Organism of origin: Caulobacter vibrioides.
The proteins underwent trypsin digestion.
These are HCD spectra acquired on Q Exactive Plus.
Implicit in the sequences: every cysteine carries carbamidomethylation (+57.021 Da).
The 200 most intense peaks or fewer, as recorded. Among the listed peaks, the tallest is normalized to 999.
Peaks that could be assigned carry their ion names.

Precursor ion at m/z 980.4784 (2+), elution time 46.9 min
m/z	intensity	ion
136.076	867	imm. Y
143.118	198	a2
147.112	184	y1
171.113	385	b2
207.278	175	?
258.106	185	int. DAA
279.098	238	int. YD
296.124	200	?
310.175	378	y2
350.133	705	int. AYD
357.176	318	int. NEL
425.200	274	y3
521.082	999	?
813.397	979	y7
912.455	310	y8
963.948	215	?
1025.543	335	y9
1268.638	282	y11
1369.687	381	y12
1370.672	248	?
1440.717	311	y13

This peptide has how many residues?
Residue count: 18.

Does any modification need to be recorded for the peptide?
No.

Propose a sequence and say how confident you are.
VAYDAATNELVSSTIDYK
Match confidence: 99%
Lower-ranked matches: n/a

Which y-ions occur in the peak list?
y1, y2, y3, y7, y8, y9, y11, y12 and y13.

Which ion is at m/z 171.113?
The identity of the m/z 171.113 peak is b2: the first 2 residues (VA), charge 1+.